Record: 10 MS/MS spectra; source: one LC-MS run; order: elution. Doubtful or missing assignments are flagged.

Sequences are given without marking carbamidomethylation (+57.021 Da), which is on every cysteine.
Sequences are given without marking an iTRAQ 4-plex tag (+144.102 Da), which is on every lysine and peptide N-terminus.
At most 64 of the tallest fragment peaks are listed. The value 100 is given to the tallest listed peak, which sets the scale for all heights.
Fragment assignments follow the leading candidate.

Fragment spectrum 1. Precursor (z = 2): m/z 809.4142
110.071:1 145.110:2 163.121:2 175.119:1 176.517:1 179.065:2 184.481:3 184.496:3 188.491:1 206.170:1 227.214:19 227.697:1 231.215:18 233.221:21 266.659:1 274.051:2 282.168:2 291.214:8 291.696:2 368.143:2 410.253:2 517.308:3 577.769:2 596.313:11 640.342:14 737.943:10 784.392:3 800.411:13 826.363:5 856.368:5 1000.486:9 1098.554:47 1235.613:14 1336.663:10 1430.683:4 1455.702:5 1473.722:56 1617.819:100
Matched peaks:
* 110.071 = imm(H)
* 145.110 = cleaved tag
* 282.168 = b1
* 291.214 = y1
* 517.308 = y3
* 800.411 = prec-H2O(2+)
* 1098.554 = y8
* 1235.613 = y9
* 1336.663 = y10
* 1617.819 = prec
ID: HTHPFVDTPEK plus a sodium ion in place of a proton (+21.982 Da), site not determined - fairly high
Measured neutral mass: 1616.814 Da

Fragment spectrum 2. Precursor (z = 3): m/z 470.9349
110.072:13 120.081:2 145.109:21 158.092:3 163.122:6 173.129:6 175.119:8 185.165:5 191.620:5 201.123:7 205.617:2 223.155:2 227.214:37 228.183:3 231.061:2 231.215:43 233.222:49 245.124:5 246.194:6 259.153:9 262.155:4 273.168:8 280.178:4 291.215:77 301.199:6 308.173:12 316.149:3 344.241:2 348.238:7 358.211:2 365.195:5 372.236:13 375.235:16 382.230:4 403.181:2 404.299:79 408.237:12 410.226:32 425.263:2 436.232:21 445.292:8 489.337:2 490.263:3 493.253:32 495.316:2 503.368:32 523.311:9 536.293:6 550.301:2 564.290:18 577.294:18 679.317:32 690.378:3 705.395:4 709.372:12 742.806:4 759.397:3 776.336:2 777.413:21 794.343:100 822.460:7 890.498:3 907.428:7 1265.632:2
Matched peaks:
* 145.109 = cleaved tag
* 231.061 = internal DD
* 280.178 = a1
* 291.215 = y1
* 308.173 = b1
* 365.195 = b2
* 404.299 = y2
* 408.237 = a3
* 436.232 = b3
* 493.253 = b4
* 503.368 = y3
* 536.293 = a5
* 564.290 = b5
* 679.317 = b6
* 705.395 = prec(2+)
* 776.336 = b7-H2O
* 794.343 = b7
* 907.428 = b8
ID: YGAGADDIVLK isolated at M+1 - high
Modifications: only the fixed ones
Intensity explained: 53%
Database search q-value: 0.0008
Measured neutral mass: 1409.783 Da (M+1 peak)

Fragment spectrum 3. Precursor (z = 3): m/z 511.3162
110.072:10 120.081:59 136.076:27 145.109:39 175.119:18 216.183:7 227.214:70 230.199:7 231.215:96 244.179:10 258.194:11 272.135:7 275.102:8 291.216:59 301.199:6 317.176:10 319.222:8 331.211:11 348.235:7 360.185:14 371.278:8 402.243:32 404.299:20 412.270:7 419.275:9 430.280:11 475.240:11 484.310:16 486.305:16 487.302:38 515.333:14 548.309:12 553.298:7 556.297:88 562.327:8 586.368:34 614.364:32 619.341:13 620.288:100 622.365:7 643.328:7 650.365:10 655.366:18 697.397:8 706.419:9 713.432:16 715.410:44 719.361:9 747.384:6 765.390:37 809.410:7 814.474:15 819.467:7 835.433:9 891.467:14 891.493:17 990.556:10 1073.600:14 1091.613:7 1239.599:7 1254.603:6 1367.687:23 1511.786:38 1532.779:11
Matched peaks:
* 145.109 = cleaved tag
* 230.199 = a1
* 258.194 = b1
* 291.216 = y1
* 371.278 = b2
* 419.275 = y2
* 486.305 = b3
* 586.368 = a4
* 614.364 = b4
* 706.419 = y5
* 713.432 = b5
ID: LLN(deam)QVLSTVQK - high
Modifications: deamidation on N3
Intensity explained: 18%
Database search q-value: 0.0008
Measured neutral mass: 1530.927 Da

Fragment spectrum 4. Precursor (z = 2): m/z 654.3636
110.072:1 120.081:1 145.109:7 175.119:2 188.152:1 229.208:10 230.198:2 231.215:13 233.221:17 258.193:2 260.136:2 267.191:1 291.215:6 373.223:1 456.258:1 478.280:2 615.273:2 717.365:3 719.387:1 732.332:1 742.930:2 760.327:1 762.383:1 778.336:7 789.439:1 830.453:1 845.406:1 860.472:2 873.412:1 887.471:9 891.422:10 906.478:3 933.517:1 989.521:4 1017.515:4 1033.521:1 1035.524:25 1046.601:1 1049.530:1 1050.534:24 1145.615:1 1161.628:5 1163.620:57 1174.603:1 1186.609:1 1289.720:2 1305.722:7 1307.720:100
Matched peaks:
* 120.081 = imm(F)
* 145.109 = cleaved tag
* 230.198 = a1
* 258.193 = b1
* 291.215 = y1
* 478.280 = b3
* 717.365 = y5
* 830.453 = y6
* 887.471 = y7
* 989.521 = a8
* 1017.515 = b8
* 1050.534 = y8
* 1307.720 = prec
ID: LYGIGFAEK + a sodium ion in place of a proton (+21.982 Da) (site open) - fairly high
Measured neutral mass: 1306.713 Da

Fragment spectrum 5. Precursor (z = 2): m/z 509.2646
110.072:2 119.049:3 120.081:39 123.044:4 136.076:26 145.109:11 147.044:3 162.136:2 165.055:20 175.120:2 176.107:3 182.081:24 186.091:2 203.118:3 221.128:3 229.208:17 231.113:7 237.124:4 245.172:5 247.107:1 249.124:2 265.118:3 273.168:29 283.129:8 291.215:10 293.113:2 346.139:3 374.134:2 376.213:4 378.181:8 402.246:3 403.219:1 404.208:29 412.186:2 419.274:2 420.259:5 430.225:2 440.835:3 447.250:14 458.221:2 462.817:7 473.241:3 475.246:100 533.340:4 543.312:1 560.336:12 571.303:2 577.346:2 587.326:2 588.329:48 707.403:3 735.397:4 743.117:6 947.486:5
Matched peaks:
* 120.081 = imm(F)
* 136.076 = imm(Y)
* 145.109 = cleaved tag
* 182.081 = y1
* 221.128 = internal FT-CO
* 231.113 = internal FT-H2O
* 245.172 = a1
* 249.124 = internal FT
* 265.118 = y2-H2O
* 273.168 = b1
* 283.129 = y2
* 376.213 = a2
* 404.208 = b2
* 412.186 = y3-H2O
* 447.250 = a3
* 458.221 = b3-NH3
* 475.246 = b3
* 560.336 = a4
* 571.303 = b4-NH3
* 588.329 = b4
* 707.403 = a5
* 735.397 = b5
ID: QMALFTY - high
Modifications: only the fixed ones
Intensity explained: 73%
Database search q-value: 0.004
Measured neutral mass: 1016.515 Da

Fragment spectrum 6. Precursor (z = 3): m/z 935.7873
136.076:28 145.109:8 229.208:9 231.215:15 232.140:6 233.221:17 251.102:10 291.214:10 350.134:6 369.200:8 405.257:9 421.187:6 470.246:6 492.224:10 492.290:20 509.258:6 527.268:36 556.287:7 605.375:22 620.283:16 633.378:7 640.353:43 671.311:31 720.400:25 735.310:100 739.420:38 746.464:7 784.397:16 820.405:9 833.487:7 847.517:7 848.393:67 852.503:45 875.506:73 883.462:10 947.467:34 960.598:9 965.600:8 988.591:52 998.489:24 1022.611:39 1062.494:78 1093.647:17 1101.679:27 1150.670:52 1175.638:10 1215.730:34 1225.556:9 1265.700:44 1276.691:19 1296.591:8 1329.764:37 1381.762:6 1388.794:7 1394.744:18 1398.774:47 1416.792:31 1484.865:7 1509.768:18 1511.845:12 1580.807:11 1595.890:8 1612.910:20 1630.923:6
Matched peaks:
* 136.076 = imm(Y)
* 145.109 = cleaved tag
* 232.140 = y2
* 350.134 = internal DYA
* 369.200 = y3
* 421.187 = b2
* 470.246 = y4
* 492.224 = b3
* 509.258 = y5-H2O
* 527.268 = y5
* 556.287 = b4-CH4SO
* 620.283 = b4
* 640.353 = y6
* 671.311 = b5-CH4SO
* 735.310 = b5
* 739.420 = y7
* 784.397 = b6-CH4SO
* 820.405 = a6
* 848.393 = b6
* 852.503 = y8
* 883.462 = b7-CH4SO
* 947.467 = b7
* 998.489 = b8-CH4SO
* 1022.611 = y10
* 1062.494 = b8
* 1093.647 = y11
* 1150.670 = y12
* 1225.556 = b9
* 1265.700 = y13
* 1296.591 = b10
* 1394.744 = y14
* 1509.768 = y15
* 1580.807 = y16
ID: EM(ox)AQDLVDYADEN(deam)GAGLLVLGTHGR - fairly high
Modifications: oxidation on M2 and deamidation on N13
Intensity explained: 60%
Measured neutral mass: 2804.340 Da

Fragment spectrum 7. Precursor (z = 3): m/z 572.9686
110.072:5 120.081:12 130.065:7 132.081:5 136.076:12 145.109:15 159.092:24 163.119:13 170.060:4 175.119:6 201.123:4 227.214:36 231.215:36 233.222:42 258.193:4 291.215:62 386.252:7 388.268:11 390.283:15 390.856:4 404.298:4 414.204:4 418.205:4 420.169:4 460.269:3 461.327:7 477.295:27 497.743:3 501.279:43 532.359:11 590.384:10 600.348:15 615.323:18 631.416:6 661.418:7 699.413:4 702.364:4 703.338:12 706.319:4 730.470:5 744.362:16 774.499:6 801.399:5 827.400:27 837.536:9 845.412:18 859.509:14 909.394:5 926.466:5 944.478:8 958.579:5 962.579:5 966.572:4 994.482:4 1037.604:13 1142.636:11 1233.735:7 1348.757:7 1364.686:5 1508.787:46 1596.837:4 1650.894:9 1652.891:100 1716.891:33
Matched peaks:
* 145.109 = cleaved tag
* 291.215 = y1
* 390.283 = y2
* 420.169 = b2
* 461.327 = y3
* 532.359 = y4
* 631.416 = y5
* 966.572 = y8
* 1037.604 = y9
* 1233.735 = y11-CH4SO
* 1348.757 = y12-CH4SO
* 1716.891 = prec
ID: CDM(ox)IAEAIVAAVK with a sodium ion in place of a proton (+21.982 Da); the site is not settled - low
Measured neutral mass: 1715.884 Da

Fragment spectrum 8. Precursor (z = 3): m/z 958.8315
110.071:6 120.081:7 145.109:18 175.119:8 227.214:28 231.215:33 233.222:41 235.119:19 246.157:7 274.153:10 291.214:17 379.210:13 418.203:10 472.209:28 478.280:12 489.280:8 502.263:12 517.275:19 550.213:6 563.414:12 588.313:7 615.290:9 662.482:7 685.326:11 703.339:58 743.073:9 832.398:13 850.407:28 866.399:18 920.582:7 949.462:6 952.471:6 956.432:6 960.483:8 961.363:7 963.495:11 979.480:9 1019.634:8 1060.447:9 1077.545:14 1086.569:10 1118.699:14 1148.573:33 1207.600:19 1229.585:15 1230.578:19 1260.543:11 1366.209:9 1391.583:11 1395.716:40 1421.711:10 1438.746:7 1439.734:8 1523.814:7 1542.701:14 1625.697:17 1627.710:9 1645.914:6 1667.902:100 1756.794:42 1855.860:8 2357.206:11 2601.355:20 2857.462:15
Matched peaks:
* 145.109 = cleaved tag
* 246.157 = a1
* 274.153 = b1
* 291.214 = y1
* 418.203 = b3
* 489.280 = a4
* 517.275 = b4
* 563.414 = y2
* 588.313 = b5
* 662.482 = y3
* 685.326 = b6-H2O
* 703.339 = b6
* 866.399 = b7
* 920.582 = y5
* 979.480 = b8
* 1019.634 = y6
* 1086.569 = y16(2+)
* 1118.699 = y7
* 1229.585 = b10
* 1230.578 = b10+i
* 1542.701 = b13
* 1645.914 = y12
* 1756.794 = b15
* 1855.860 = b16
* 2601.355 = y21
ID: ESGVADYILDPSEVDVVEEVKK, carrying a sodium ion in place of a proton (+21.982 Da) at an undetermined site - fairly high
Measured neutral mass: 2873.473 Da

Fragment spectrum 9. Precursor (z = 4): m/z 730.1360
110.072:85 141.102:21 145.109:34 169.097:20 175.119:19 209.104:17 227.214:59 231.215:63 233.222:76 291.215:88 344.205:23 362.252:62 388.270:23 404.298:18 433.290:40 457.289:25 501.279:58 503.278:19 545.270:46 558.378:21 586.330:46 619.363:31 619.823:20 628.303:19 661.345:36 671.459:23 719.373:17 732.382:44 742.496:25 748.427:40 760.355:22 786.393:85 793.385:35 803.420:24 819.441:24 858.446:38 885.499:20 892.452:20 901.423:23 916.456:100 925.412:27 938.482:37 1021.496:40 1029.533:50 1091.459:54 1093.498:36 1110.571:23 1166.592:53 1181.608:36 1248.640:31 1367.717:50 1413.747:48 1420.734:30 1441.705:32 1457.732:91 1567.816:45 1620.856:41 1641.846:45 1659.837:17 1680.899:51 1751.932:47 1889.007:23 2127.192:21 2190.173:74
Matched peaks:
* 110.072 = imm(H)
* 141.102 = internal PA-CO
* 145.109 = cleaved tag
* 169.097 = internal PA
* 209.104 = internal HA
* 291.215 = y1
* 344.205 = b2
* 362.252 = y2
* 433.290 = y3
* 457.289 = b3
* 586.330 = b4
* 619.363 = y4
* 719.373 = b12(2+)
* 732.382 = y13-NH3(2+)
* 819.441 = b14(2+)
* 916.456 = b7
* 938.482 = y7
* 1029.533 = b8
* 1110.571 = y9
* 1166.592 = b9
* 1181.608 = y10
* 1367.717 = y12
* 1420.734 = b12-NH3
* 1567.816 = y14
* 1620.856 = b14-NH3
* 1680.899 = y15
* 1751.932 = y16
* 1889.007 = y17
ID: AQLESNELHALSISVAATPAEWAAK with a sodium ion in place of a proton (+21.982 Da) (unlocalised) - fairly high
Measured neutral mass: 2916.515 Da

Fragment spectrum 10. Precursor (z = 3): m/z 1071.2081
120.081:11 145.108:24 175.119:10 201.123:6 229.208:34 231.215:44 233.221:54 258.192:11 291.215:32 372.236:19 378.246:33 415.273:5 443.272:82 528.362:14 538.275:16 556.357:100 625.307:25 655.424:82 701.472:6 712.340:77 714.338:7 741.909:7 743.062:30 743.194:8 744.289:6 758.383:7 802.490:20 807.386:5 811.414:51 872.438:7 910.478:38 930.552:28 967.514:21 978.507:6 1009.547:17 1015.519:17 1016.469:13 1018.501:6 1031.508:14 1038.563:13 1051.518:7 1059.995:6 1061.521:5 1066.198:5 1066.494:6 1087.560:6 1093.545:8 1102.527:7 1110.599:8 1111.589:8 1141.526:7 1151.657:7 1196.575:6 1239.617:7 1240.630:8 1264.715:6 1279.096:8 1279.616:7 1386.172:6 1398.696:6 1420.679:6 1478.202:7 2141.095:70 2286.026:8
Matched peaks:
* 120.081 = imm(F)
* 145.108 = cleaved tag
* 201.123 = internal TV
* 258.192 = b1
* 291.215 = y1
* 372.236 = b2
* 378.246 = y2
* 415.273 = a3
* 443.272 = b3
* 528.362 = a4
* 538.275 = y3
* 556.357 = b4
* 625.307 = y4
* 655.424 = b5
* 712.340 = y5
* 802.490 = b6
* 811.414 = y6
* 910.478 = y7
* 930.552 = b7
* 1009.547 = y8
* 1059.995 = y19(2+)
* 1110.599 = y9
* 1141.526 = y20(2+)
* 1239.617 = y10
* 1240.630 = y10+i
* 1279.096 = y22(2+)
* 1420.679 = y25(2+)
ID: LNALVFQYGIDDLDASAETVVVSSCSK + a sodium ion in place of a proton (+21.982 Da) (site open) - fairly high
Measured neutral mass: 3210.602 Da

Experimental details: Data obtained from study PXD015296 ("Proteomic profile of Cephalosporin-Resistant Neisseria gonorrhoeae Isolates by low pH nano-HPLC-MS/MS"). Organism: Neisseria gonorrhoeae. The study compares the whole-cell proteomes of three extended-spectrum cephalosporin-resistant Neisseria gonorrhoeae clinical isolates with the susceptible reference strain ATCC 49226 to explore resistance mechanisms. All four strains were labelled with iTRAQ 4plex, mixed, and fractionated by high-pH reversed-phase chromatography before low-pH nano-LC-MS/MS. The sample: material: cells; medium: GC agar; time: 20 h growth; extract: whole-cell lysate, tryptic peptides; itraq channels: reference strain ATCC 49226 (114) and three cephalosporin-resistant clinical isolates (115, 116, 117). Proteolysis: trypsin. Recorded on Q Exactive.